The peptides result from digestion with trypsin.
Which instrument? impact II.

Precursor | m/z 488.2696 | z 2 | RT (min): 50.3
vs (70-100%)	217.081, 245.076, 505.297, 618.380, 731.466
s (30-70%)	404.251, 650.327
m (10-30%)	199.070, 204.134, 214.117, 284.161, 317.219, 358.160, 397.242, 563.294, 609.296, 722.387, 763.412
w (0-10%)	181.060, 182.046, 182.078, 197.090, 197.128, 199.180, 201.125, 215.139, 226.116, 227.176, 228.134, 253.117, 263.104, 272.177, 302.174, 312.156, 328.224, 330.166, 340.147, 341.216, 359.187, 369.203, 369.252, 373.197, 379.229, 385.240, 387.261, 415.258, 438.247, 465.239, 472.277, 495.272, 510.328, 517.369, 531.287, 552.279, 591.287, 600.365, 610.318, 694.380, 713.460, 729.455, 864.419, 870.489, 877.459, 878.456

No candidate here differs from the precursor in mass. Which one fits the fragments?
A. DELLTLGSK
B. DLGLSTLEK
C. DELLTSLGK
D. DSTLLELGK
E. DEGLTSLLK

Candidate C. How many b and y ions match? 6 for A, 0 for B, 8 for C, 2 for D and 2 for E.

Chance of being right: 0.99
Peak annotations:
ion	m/z
y5	505.297
b2	245.076
y6	618.380
a2	217.081
y7	731.466
y4	404.251
y3	317.219
y2	204.134
b3	358.160
y6-H2O	600.365
internal-LL-CO	199.180
internal-LT	215.139
internal-LL	227.176
internal-LLT	328.224
internal-SL	201.125
b3-H2O	340.147
y7-H2O	713.460
internal-LT-H2O	197.128
a3	330.166